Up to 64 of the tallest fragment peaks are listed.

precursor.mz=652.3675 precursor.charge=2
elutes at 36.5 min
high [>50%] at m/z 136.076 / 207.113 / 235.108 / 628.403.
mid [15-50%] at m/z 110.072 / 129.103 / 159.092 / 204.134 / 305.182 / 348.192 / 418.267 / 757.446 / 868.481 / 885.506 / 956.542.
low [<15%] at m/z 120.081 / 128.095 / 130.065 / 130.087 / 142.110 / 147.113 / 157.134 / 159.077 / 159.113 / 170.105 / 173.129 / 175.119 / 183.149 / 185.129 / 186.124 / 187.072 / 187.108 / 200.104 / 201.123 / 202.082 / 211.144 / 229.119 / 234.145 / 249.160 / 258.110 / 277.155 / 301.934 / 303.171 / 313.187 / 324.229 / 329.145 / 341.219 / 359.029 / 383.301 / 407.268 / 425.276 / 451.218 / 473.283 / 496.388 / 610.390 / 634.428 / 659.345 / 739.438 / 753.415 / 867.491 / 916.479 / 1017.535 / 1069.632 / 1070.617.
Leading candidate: AYIAQEPLLTGK
Reliability: 0.99
Monoisotopic mass: 1302.7184 Da; Intensity explained: 76%; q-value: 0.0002; Observed mass: 1302.720 Da; Residues whose order the peaks leave open: A1-Y2, P7-L8
Matched peaks: y1-H2O = 129.103, y1-NH3 = 130.087, imm(Y) = 136.076, y1 = 147.113, int IA-CO = 157.134, int TG = 159.077, int PL-CO = 183.149, int IA = 185.129, y2-H2O = 186.124, y2-NH3 = 187.108, int AQ = 200.104, y2 = 204.134, a2 = 207.113, int PL = 211.144, b2 = 235.108, int YI-CO = 249.160, int QE = 258.110, int YI = 277.155, y3 = 305.182, int IAQ = 313.187, int PLL = 324.229, int AQE = 329.145, b3 = 348.192, y4 = 418.267, int PLLT = 425.276, y6-H2O = 610.390, y6 = 628.403, y7-H2O = 739.438, y7 = 757.446, y8-H2O = 867.491, y8-NH3 = 868.481, y8 = 885.506, y9 = 956.542, y10 = 1069.632

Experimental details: Enzymatic digestion was performed using trypsin. Spectra from Q Exactive, fragmentation method HCD.